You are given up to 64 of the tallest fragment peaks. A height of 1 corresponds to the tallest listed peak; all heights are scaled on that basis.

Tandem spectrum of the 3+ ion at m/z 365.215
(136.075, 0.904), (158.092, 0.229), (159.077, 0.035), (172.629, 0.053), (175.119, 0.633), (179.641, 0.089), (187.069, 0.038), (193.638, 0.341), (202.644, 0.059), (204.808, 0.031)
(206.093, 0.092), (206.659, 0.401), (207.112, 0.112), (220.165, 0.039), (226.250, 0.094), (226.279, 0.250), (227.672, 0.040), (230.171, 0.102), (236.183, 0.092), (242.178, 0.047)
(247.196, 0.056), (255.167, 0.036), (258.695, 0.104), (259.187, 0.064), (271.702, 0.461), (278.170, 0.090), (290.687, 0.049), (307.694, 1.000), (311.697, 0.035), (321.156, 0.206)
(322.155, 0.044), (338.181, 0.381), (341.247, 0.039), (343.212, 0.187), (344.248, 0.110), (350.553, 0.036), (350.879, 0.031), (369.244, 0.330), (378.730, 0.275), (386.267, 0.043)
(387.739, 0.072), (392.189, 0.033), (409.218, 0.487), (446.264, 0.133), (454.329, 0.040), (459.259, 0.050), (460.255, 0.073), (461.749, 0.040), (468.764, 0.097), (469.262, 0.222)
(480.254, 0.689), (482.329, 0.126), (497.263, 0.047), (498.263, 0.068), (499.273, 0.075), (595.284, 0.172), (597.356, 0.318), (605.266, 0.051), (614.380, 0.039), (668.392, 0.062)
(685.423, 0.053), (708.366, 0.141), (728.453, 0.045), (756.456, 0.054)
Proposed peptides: {"(+229.16)-RLDAAYR": 0.99}
Formula: C45[13C]4H81N14[15N]O13
Calculated monoisotopic mass: 1092.6243 Da
Matched intensity: 63%
Measured neutral mass: 1092.623 Da
Order not shown by the fragments: none
Interpreted peaks: immonium Y at 136.08; y1-NH3 at 158.09; int(DA-CO) at 159.08; y1 at 175.12; int(DA) at 187.07; b1²⁺ at 193.64; whole tag at 230.17; b3²⁺ at 307.69; y2-NH3 at 321.16; y2 at 338.18; b4²⁺ at 343.21; b5²⁺ at 378.73; b1 at 386.27; y3-NH3 at 392.19; y3 at 409.22; y4 at 480.25; b2-NH3 at 482.33; y5 at 595.28; b3-NH3 at 597.36; b3 at 614.38; b4-NH3 at 668.39; b4 at 685.42; y6 at 708.37; b5 at 756.46

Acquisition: This sample is of Homo sapiens origin. Conditions of this sample: strain: SaOS-2; material: osteosarcoma cells; tmt mix: MST4 overexpression and empty vector control, three replicates each. Digestion enzyme: trypsin. MS instrument: Orbitrap Fusion | fragmentation: HCD.